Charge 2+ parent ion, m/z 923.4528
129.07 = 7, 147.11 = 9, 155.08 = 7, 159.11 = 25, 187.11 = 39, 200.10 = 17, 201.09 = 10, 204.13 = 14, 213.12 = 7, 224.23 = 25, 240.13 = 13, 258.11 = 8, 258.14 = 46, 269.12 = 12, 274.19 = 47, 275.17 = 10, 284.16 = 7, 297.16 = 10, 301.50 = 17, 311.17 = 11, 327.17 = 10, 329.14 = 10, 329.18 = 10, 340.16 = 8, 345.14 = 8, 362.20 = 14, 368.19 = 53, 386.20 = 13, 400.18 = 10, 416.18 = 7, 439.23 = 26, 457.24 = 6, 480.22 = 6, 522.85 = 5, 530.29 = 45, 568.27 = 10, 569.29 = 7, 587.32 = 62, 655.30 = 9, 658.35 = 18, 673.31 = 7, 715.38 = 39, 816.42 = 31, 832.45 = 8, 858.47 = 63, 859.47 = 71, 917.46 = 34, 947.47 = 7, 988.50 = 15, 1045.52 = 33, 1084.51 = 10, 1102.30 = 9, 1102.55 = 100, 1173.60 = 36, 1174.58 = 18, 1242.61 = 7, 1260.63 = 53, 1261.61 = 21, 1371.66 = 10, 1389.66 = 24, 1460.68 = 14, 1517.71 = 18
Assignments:
m/z 147.11: y1+
m/z 204.13: y2+
m/z 275.17: y3+
m/z 362.20: y4+
m/z 530.29: y6+
m/z 587.32: y7+
m/z 658.35: y8+
m/z 715.38: y9+
m/z 816.42: y10+
m/z 917.46: y11+
m/z 988.50: y12+
m/z 1045.52: y13+
m/z 1102.55: y14+
m/z 1173.60: y15+
m/z 1260.63: y16+
m/z 1389.66: y17+
m/z 1460.68: y18+
m/z 1517.71: y19+
m/z 187.11: b2+
m/z 258.14: b3+
m/z 329.18: b4+
m/z 386.20: b5+
m/z 457.24: b6+
m/z 673.31: b8+
m/z 1242.61: y16-H2O+
m/z 1371.66: y17-H2O+
m/z 240.13: b3-H2O+
m/z 311.17: b4-H2O+
m/z 368.19: b5-H2O+
m/z 439.23: b6-H2O+
m/z 568.27: b7-H2O+
m/z 655.30: b8-H2O+
m/z 159.11: a2+
m/z 129.07: AG internal
m/z 155.08: GP internal
m/z 200.10: AAG internal
m/z 201.09: AE internal
m/z 297.16: AGPA internal
m/z 327.17: PASA internal
m/z 329.14: AGAE internal
m/z 345.14: GAES internal
ID: SVAAGAESAGGATTGAGPASAGK - 0.99
Molecular formula: C74H124N24O31
Precursor mass error: +2.5 ppm
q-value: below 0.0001

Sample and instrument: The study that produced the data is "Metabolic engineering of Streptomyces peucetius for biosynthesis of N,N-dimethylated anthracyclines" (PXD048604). This one is from Streptomyces peucetius subsp. caesius. The peptides come from proteins digested with trypsin. The mass spectrometer used was Q Exactive HF, with HCD as the fragmentation method.